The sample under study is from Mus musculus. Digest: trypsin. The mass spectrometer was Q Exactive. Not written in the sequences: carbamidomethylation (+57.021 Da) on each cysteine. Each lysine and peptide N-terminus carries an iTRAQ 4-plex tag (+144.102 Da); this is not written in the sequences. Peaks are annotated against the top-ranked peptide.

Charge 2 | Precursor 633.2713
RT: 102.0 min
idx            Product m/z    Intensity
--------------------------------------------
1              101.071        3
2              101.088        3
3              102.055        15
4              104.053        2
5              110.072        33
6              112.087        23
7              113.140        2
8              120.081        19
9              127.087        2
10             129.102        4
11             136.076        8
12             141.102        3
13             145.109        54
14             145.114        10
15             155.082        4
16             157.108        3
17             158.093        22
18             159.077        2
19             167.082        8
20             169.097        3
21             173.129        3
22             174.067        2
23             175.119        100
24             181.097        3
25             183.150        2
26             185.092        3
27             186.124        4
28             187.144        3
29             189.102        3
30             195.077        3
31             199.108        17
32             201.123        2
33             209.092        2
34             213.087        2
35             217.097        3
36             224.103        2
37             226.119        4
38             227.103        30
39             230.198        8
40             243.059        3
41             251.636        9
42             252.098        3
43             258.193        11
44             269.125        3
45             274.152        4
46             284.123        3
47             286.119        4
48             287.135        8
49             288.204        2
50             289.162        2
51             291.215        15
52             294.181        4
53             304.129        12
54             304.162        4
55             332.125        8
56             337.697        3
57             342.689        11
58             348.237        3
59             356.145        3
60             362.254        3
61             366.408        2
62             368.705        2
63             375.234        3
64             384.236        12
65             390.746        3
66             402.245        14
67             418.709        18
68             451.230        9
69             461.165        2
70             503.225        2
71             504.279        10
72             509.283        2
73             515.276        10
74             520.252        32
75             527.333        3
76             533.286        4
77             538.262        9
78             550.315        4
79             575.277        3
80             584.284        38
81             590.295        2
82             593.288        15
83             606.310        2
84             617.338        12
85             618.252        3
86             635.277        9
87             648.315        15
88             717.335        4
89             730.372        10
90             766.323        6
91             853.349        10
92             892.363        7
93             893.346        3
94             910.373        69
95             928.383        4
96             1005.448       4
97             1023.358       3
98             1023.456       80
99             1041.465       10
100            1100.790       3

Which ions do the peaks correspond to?
102.055 (Imm-E), 104.053 (Imm-M), 112.087 (Imm-R-NH3), 120.081 (Imm-F), 145.109 (cleaved tag), 157.108 (y1-H2O), 158.093 (y1-NH3), 175.119 (y1), 230.198 (a1), 258.193 (b1), 287.135 (y2-NH3), 304.162 (y2), 384.236 (b3-H2O), 402.245 (b3), 451.230 (y3), 515.276 (b4-H2O), 520.252 (y4-H3PO4), 533.286 (b4), 584.284 (prec-H3PO4²⁺), 635.277 (y5-H3PO4), 648.315 (b5), 717.335 (b6-H3PO4), 766.323 (y6-H3PO4), 853.349 (y7-H3PO4), 910.373 (y8-H3PO4)

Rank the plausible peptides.
LGSMDS(ph)FER 0.99